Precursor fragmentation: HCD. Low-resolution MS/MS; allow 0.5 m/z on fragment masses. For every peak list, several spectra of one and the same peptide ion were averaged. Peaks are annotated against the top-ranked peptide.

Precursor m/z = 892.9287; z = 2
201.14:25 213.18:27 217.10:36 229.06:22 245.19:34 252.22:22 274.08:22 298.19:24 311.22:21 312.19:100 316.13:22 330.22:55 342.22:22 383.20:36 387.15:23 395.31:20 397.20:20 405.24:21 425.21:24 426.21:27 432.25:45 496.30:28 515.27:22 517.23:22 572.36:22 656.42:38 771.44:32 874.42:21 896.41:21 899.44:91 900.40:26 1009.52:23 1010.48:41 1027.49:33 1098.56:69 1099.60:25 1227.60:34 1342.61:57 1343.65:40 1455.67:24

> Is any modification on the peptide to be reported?
The answer is yes: carbamidomethylation on C12 and a heavy SILAC label on L13.

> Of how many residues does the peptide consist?
Residues: 16.

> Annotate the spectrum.
217.10 = b2; 312.19 = b3-H2O; 330.22 = b3; 425.21 = b4-H2O; 426.21 = b4-NH3; 496.30 = y4; 656.42 = y5; 771.44 = y6; 899.44 = y8; 900.40 = y8 iso1; 1009.52 = y9-H2O; 1010.48 = y9-NH3; 1027.49 = y9; 1098.56 = y10; 1099.60 = y10 iso1; 1227.60 = y11; 1342.61 = y12; 1343.65 = y12 iso1; 1455.67 = y13

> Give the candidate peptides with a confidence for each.
ESLLDEAQGADC(cam)L(+6)MVK - 99%

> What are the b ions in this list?
b2 and b3.